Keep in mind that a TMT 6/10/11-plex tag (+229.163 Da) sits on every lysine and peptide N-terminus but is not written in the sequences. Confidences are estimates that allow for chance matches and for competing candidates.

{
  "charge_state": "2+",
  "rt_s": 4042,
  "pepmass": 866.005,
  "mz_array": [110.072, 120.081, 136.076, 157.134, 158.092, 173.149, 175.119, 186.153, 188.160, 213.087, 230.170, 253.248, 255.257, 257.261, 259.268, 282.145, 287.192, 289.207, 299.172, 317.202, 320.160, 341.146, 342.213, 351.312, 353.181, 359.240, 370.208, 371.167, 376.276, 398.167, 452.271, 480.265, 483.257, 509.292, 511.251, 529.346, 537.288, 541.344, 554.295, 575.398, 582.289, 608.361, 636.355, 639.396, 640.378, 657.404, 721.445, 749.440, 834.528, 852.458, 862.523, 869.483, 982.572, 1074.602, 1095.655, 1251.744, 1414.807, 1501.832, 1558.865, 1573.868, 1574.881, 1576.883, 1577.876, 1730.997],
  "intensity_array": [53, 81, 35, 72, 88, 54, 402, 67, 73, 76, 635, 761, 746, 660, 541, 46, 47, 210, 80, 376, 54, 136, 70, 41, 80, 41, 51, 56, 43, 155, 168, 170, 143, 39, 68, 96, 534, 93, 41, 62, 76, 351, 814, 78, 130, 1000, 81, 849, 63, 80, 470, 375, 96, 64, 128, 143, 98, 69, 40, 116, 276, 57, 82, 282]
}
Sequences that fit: {"SYGVLIPDQGIALR": "99%"}
Molecular formula: C76[13C]4H132N19[15N]O22
Theoretical neutral mass: 1729.9930 Da
Intensity explained: 66%
Bonds covered: 10 of 13
Measured neutral mass: 1729.995 Da
Residues the ladder does not order: P7-D8, G10-I11, A12-L13
Identified fragments:
136.08  Imm-Y
158.09  y1-NH3
175.12  y1
213.09  int PD
230.17  cleaved tag
289.21  a1
299.17  int QGI
317.20  b1
320.16  int YGV
341.15  int PDQ
342.21  y3-NH3
359.24  y3
370.21  int QGIA
398.17  int PDQG
452.27  a2
480.27  b2
509.29  a3
511.25  int PDQGI
529.35  y5
537.29  b3
582.29  int PDQGIA
608.36  a4
636.36  b4
640.38  y6-NH3
657.40  y6
721.45  a5
749.44  b5
834.53  a6
852.46  y8-NH3
862.52  b6
869.48  y8
982.57  y9
1074.60  b8
1095.66  y10
1251.74  y12
1414.81  y13
1731.00  precursor

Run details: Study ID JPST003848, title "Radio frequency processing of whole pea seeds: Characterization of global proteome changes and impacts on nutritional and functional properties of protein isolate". Taxon: Lathyrus oleraceus subsp. oleraceus. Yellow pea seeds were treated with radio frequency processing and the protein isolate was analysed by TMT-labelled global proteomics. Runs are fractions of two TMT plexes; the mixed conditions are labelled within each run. Experimental condition: material: seed protein isolate. Digest: trypsin. Instrument | Q Exactive.